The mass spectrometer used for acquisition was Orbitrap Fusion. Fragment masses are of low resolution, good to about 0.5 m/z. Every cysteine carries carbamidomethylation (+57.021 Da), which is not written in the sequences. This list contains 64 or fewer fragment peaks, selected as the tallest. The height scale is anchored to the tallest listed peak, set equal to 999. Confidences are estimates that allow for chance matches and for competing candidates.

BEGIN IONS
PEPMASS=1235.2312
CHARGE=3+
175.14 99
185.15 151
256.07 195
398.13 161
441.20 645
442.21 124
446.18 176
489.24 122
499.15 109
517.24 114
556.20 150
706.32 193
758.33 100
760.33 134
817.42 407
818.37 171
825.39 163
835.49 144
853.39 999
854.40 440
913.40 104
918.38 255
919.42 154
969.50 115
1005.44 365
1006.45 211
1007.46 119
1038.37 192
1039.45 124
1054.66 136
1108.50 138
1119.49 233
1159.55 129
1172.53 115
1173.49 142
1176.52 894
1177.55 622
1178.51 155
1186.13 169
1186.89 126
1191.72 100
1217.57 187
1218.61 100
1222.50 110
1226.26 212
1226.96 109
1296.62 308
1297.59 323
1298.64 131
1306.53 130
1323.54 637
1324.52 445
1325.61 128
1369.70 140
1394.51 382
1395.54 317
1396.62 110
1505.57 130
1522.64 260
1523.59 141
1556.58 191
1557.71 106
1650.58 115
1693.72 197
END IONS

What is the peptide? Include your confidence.
  K[Label:13C(6)15N(2)]PGAGDTAFPGTGGFSATFDYQQAFGNSTGGFDGQAR[Label:13C(6)15N(4)], 0.99

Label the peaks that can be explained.
b9 853.39, y12 1176.52, y4 441.20, y13 1323.54, y12 M+1 1177.55, y13 M+1 1324.52, b9 M+1 854.40, y8 817.42, y14 1394.51, y10 1005.44, y14 M+1 1395.54, y15 1522.64, y9 918.38, y11 1119.49, y10 M+1 1006.45, y2 256.07, b8 706.32, y19^2 1038.37, y8 M+1 818.37, a9 825.39, y9 M+1 919.42, y1 185.15, y5 556.20, y15 M+1 1523.59, b15 1369.70, b12 1108.50, y7 760.33, y15-17 1505.57, y13-17 1306.53, y4 M+1 442.21, y16 1650.58, b6-17 517.24, b14 1222.50